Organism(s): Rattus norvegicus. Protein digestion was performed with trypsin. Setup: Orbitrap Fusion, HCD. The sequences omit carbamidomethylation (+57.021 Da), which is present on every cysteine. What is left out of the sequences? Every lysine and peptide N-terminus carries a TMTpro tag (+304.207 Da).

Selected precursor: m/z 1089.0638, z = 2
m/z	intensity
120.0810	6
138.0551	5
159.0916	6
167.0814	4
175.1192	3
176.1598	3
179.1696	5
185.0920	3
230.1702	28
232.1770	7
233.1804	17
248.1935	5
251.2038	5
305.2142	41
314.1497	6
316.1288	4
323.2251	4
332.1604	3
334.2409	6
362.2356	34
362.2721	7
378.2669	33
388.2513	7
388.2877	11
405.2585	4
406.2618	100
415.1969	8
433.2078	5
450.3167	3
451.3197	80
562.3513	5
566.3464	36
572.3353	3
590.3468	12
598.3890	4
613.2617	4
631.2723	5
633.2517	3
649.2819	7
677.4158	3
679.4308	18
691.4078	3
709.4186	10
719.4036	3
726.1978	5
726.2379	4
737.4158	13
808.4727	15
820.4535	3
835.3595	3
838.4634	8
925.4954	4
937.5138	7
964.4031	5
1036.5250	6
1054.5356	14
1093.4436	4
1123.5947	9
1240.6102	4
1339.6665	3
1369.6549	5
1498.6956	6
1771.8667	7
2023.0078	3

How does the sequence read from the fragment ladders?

Precursor record: m/z 1089.0638 | charge 2+ | neutral mass 2176.113 Da.

y ions in order from the C-terminus, measured from water plus a proton (19.018):
y1 451.3197: +432.3019 = K(+304.21)
y2 566.3464: +115.0267 = D
y3 679.4308: +113.0844 = L/I
y4 808.4727: +129.0419 = E
y5 937.5138: +129.0411 = E
y6 1123.5947: +186.0809 = W
y8 1339.6665: +216.0718 = maybe D + T, or E + S; order not shown
y ion 1771.8667: +432.2002 = a stretch of undetermined residues
Remaining mass between the last y ion and MH+: 405.25 = T with the terminal +304.21

The b series is read from the N-terminus and starts from a proton (1.007):
b1 406.2618: +405.2545 = T with the terminal +304.21
b3 590.3468: +184.0850 = maybe P + S; order not shown
b4 737.4158: +147.0690 = F
b5 838.4634: +101.0476 = T
b6 925.4954: +87.0320 = S
b7 1054.5356: +129.0402 = E
b8 1240.6102: +186.0746 = W
b9 1369.6549: +129.0447 = E
b10 1498.6956: +129.0407 = E
Last b -> MH+ - H2O (whole peptide): 660.41 = a stretch of undetermined residues

From these steps alone: T[gap 184.0850]FTSEWEELDK. L is written for L/I.

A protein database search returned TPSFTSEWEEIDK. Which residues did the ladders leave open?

PS accounts for the 184.0850 gap (calc. 184.085).
Its calculated mass is 2176.119 Da, and the precursor gives 2176.113.

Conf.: secure
Fragment ions:
406.2618 → b1+
451.3197 → y1+
305.2142 → whole tag
566.3464 → y2+
378.2669 → a1+
679.4308 → y3+
808.4727 → y4+
1054.5356 → b7+
737.4158 → b4+
590.3468 → b3+
709.4186 → a4+
1123.5947 → y6+
838.4634 → b5+
937.5138 → y5+
1771.8667 → y12+
649.2819 → PSFTSE internal
1036.5250 → b7-H2O+
314.1497 → PSF-H2O internal
120.0810 → Imm-F
159.0916 → Imm-W
1498.6956 → b10+
1369.6549 → b9+
433.2078 → PSFT internal
562.3513 → a3+
1240.6102 → b8+
316.1288 → EW internal
167.0814 → PS-H2O internal
925.4954 → b6+
719.4036 → b4-H2O+
332.1604 → PSF internal
1339.6665 → y8+
185.0920 → PS internal
820.4535 → b5-H2O+
572.3353 → b3-H2O+